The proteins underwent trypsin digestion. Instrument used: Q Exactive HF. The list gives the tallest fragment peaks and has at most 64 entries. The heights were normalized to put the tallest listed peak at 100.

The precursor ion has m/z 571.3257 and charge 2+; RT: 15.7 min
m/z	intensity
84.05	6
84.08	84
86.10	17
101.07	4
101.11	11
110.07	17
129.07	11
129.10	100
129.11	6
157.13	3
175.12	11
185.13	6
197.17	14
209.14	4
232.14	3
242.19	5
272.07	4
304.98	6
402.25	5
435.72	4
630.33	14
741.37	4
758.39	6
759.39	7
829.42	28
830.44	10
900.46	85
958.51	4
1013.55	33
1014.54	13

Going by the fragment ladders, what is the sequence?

The 2+ precursor ion, m/z 571.3257, has neutral mass 1140.637 Da.

Starting from water plus a proton (19.018), the y series reads from the C-terminus:
y1 175.12: +156.10 = R
y2 232.14: +57.02 = G
y4 402.25: +170.11 = a gap (could be A + V, or G + L/I, in either order)
y6 630.33: +228.08 = a gap (could be M + P, or N + N, in either order)
y7 758.39: +128.06 = Q
y8 829.42: +71.03 = A
y9 900.46: +71.04 = A
y10 1013.55: +113.09 = L/I
Last y ion to MH+: 128.09 = K

These singly charged ions give only part of the sequence: KLAAQ[228.08][170.11]GR. L = Leu or Ile.

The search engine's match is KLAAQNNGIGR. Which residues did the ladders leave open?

228.08 = NN (calculated 228.086)
170.11 = GI (calculated 170.106)
Peptide mass: 1140.636 Da (calculated).

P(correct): 99%
Explained peaks:
ion	m/z
y9	900.46
imm(K-NH3)	84.08
y10	1013.55
y8	829.42
imm(L/I)	86.10
y6	630.33
a1	101.11
y1	175.12
imm(R)	129.11
y7	758.39
imm(Q-NH3)	84.05
internal LA	185.13
b2	242.19
y4	402.25
imm(Q)	101.07
y7-NH3	741.37
internal LA-CO	157.13
y2	232.14